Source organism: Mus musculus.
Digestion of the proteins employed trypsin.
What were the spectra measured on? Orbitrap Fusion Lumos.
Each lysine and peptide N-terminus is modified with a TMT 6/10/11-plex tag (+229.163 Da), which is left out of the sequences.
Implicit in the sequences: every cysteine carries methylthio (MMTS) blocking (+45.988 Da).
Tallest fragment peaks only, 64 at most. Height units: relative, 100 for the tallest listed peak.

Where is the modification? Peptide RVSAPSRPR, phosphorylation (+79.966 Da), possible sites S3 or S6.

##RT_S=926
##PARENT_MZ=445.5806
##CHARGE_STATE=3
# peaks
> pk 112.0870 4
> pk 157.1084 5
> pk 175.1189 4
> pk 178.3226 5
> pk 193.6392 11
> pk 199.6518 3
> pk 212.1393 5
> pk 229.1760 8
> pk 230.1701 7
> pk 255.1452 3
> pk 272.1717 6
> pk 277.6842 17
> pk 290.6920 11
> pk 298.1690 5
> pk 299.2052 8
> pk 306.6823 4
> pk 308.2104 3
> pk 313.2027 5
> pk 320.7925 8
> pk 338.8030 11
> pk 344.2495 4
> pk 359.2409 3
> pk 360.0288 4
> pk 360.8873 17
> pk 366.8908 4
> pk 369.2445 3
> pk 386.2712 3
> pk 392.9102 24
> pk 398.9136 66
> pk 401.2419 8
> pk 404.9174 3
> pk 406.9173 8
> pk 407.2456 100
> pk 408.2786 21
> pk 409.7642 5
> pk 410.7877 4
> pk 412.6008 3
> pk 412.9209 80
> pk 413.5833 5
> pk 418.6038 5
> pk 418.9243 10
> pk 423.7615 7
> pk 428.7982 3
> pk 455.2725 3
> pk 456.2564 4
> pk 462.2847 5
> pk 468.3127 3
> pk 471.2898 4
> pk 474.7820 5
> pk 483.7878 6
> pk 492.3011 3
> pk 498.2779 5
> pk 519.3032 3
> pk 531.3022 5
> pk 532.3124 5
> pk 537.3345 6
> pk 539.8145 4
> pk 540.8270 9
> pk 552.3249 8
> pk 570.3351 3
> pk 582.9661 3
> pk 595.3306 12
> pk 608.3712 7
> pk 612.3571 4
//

Site assignment: S3 (RVS[Phospho]APSRPR). Supporting ion data: y5++ at 306.6823 and y5 at 612.3571. Fit: S3, not S6.

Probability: 0.99
Annotated peaks:
175.1189  y1
272.1717  y2
612.3571  y5
306.6823  y5++
386.2712  b1
193.6392  b1++
157.1084  y1-H2O
255.1452  y2-NH3
498.2779  y4-NH3
595.3306  y5-NH3
298.1690  y5-NH3++
468.3127  b2-NH3
277.6842  b3-H3PO4++
313.2027  b4-H3PO4++
412.9209  precursor-H3PO4+++
112.0870  R-NH3 immonium
230.1701  tag ion